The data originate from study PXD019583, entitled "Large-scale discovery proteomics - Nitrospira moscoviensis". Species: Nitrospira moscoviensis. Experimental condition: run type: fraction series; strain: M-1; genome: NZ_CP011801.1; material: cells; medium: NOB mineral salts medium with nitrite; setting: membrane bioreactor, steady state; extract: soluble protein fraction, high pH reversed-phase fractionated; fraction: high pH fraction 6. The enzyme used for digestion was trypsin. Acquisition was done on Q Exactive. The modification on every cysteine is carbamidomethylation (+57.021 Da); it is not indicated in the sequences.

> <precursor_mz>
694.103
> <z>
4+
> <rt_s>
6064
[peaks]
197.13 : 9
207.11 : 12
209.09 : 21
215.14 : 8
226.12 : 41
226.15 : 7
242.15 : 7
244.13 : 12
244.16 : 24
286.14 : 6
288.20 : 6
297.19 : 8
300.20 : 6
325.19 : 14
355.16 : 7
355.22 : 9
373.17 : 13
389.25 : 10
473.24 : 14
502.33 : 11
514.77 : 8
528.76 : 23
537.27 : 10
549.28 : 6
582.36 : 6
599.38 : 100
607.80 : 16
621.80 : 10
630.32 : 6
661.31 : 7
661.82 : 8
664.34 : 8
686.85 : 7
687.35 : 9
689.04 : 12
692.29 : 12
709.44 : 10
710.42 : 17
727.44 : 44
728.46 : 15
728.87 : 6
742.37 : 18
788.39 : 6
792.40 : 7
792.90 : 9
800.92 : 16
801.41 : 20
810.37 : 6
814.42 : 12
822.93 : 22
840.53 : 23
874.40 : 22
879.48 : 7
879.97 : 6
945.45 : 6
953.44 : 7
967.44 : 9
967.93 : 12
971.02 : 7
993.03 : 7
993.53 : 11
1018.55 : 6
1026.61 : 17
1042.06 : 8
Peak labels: no ion series assigned
Putative peptide: unidentified
Neutral mass: 2772.383 Da